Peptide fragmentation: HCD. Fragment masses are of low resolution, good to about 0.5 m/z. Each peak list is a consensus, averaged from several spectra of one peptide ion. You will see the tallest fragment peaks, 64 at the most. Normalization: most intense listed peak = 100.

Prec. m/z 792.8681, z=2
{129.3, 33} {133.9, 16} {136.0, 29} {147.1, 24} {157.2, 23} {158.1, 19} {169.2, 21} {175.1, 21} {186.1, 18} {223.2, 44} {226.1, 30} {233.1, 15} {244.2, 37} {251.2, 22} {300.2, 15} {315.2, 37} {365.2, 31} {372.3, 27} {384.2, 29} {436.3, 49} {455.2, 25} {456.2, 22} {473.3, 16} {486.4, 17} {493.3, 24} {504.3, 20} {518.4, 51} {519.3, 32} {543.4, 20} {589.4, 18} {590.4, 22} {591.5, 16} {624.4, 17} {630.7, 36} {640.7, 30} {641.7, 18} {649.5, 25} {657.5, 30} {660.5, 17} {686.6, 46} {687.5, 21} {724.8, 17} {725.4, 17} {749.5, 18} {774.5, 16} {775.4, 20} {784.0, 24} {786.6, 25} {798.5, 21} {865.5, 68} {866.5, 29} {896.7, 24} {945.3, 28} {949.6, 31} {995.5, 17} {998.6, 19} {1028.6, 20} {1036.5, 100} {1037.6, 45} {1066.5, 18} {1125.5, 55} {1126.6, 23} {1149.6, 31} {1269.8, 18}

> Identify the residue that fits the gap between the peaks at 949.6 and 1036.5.
Taking the difference yields 86.9, in agreement with serine (S), residue mass 87.0.

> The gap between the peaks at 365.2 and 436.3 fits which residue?
The residue matching the gap of 71.1 is alanine (A), residue mass 71.0.

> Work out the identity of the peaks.
y1 +K 147.1, y3 +PA 315.2, y4 +G 372.3, y5 +N 486.4, y6 +G 543.4, y7 +N 657.5, y9 +YE 949.6, y10 +S 1036.5, y11 +I 1149.6, y14²⁺ +YNA 749.5, b2 +SY 251.2, b3 +N 365.2, b4 +A 436.3, b2-H2O 233.1, a2 223.2, precursor-H2O²⁺ 784.0, Y immonium 136.0, y10 iso1 1037.6

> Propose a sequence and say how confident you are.
- SYNAISYENGNGPAK 0.99